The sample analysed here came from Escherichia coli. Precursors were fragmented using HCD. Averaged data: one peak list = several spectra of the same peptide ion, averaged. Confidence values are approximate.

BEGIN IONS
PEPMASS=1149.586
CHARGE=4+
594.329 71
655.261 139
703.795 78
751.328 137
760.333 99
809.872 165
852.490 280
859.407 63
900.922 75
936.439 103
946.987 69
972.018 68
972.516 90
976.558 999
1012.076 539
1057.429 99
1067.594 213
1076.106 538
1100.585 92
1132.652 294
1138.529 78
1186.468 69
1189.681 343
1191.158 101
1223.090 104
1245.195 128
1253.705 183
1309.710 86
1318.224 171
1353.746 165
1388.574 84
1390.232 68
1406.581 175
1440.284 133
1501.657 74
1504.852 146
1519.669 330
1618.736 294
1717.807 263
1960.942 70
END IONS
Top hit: Q[Gln->pyro-Glu]EPTDTPVSHDDTIVVTAAEQNLQAPGVSTITADEIRKNPVVR
Confidence: probable, 90%
Formula: C196H320N56O71 | Calculated mass: 4594.3151 Da | Intensity explained: 81%
Labelled peaks:
976.558 → y18^2+
1012.076 → y19^2+
1076.106 → y20^2+
1189.681 → y22^2+
1519.669 → b14
1132.652 → y21^2+
1618.736 → b15
1717.807 → b16
1067.594 → y20-NH3^2+
1253.705 → y23^2+
1406.581 → b13
1318.224 → y24^2+
809.872 → b15^2+
1353.746 → y25^2+
655.261 → b6
751.328 → b14-H2O^2+
1245.195 → y23-NH3^2+
1223.090 → b23^2+
936.439 → b18-H2O^2+
760.333 → b14^2+
1309.710 → y24-NH3^2+
1388.574 → b13-H2O
703.795 → b13^2+
900.922 → b17-H2O^2+
1501.657 → b14-H2O
1960.942 → b19
859.407 → b16^2+